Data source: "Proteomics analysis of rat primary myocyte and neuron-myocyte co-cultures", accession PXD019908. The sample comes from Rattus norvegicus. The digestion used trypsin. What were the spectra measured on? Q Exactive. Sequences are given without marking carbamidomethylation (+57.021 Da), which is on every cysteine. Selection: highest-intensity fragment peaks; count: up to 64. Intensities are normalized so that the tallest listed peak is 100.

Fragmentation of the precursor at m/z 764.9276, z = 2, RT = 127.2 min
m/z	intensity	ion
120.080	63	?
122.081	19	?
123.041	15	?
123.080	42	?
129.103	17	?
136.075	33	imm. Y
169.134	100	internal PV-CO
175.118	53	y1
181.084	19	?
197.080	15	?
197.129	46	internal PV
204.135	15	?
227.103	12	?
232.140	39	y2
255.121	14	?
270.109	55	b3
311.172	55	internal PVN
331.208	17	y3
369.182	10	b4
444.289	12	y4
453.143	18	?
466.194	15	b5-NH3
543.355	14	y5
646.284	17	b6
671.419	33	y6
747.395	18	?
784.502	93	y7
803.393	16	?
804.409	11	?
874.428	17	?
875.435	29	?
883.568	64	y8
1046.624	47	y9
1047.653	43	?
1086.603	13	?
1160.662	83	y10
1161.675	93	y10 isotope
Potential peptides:
#1 GDPVNYVLQVLVGR	99%
PTMs: none | Chemical formula: C69H113N19O20 | Precursor error: -0.2 ppm | Observed mass: 1527.841 Da